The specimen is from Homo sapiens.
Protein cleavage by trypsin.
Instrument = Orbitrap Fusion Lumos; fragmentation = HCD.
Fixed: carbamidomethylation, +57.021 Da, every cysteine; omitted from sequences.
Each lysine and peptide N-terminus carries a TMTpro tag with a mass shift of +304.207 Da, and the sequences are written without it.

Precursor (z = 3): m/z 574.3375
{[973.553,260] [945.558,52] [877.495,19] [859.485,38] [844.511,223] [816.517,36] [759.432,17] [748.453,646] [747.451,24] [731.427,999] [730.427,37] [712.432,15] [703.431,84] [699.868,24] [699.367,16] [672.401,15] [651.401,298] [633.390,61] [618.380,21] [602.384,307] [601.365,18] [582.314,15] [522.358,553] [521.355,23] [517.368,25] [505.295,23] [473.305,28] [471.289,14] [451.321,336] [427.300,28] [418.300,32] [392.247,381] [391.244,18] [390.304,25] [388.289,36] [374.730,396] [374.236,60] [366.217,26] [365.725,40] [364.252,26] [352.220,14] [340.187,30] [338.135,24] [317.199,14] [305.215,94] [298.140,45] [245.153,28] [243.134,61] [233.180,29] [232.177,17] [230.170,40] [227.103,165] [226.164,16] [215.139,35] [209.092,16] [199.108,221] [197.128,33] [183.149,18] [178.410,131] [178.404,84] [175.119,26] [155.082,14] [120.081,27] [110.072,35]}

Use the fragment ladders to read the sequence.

The neutral mass is 1719.991 Da for the 3+ precursor at m/z 574.3375.

y-ion ladder, read starting at the C-terminus, from H2O plus a proton (19.018):
y1 451.321: +432.303 = K(+304.21)
y2 522.358: +71.037 = A
y3 651.401: +129.043 = E
y4 748.453: +97.052 = P
y5 877.495: +129.042 = E
Last y ion to MH+: 843.50 = residues left unassigned

b ladder as read from the N-terminus, with a proton (1.007) as the base:
b1 392.247: +391.240 = S with the terminal +304.21
b3 602.384: +210.137 = a gap that could be L/I + P
b4 731.427: +129.043 = E
b5 844.511: +113.084 = L/I
b6 973.553: +129.042 = E

What the steps support is S[210.137 Da]ELEPEAK; they leave the rest open. I and L are not distinguished.

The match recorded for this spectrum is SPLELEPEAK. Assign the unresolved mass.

PL accounts for the 210.137 gap (calc. 210.137).
Whole peptide: calculated 1719.990 Da, measured 1719.991.

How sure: high
Explained peaks:
ion	m/z
y1	451.32
y1++	226.16
y2	522.36
y3	651.40
y4	748.45
y4++	374.73
y5	877.50
b1	392.25
b3	602.38
b4	731.43
b5	844.51
b6	973.55
y3-H2O	633.39
y3-H2O++	317.20
y4-H2O++	365.73
y4-NH3++	366.22
y5-H2O	859.49
b2-H2O	471.29
a1	364.25
a4	703.43
a5	816.52
a6	945.56
int EP-CO	199.11
int EP-H2O	209.09
int LE-CO	215.14
int EP	227.10
int LE	243.13
int PEA	298.14
int PLE	340.19
int PLELE	582.31
cleaved tag	305.22